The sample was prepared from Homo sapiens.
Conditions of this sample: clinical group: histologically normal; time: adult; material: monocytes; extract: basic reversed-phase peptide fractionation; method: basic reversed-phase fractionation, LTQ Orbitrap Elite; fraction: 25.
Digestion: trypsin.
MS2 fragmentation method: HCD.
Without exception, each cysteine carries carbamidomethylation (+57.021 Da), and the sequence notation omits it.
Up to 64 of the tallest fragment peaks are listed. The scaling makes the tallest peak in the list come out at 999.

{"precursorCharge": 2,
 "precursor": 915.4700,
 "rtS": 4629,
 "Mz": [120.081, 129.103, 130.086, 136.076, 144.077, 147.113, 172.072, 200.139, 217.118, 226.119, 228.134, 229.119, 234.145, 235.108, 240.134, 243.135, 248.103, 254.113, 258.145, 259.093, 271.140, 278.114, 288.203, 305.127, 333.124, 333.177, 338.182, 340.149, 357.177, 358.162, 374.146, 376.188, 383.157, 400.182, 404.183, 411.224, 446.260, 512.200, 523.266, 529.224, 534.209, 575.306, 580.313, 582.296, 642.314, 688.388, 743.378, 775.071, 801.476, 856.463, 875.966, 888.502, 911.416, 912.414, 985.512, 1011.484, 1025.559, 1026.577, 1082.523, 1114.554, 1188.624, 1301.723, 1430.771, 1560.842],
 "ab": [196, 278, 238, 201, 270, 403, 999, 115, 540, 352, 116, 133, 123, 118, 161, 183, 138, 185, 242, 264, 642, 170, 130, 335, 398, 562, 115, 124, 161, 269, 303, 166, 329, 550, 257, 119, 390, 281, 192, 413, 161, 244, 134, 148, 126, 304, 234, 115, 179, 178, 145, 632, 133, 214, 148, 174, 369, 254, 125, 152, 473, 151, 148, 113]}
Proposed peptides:
1) [+43.0058]-QVEELYHSLLELGEK (99%)
Mods: carbamylation on the N-terminus
Chemical formula: C81H128N20O28
Monoisotopic mass: 1828.9207 Da
Precursor error: +2.6 ppm
Explained intensity: 60%
Source protein: Spectrin alpha chain, non-erythrocytic 1 (SPTAN1, Q13813)
Species: Homo sapiens
Precursor neutral mass: 1828.925 Da
Annotation:
129.10,y1-H2O
130.09,y1-NH3
136.08,imm(Y)
144.08,a1
147.11,y1
172.07,b1
229.12,internal VE
243.14,internal EL
254.11,b2-NH3
258.15,y2-H2O
259.09,internal EE
271.14,b2
333.18,y3
338.18,internal HSL
340.15,internal VEE-H2O
358.16,internal VEE
383.16,b3-NH3
400.18,b3
446.26,y4
512.20,b4-NH3
529.22,b4
575.31,y5
642.31,b5
688.39,y6
801.48,y7
888.50,y8
1025.56,y9
1188.62,y10
1301.72,y11
1430.77,y12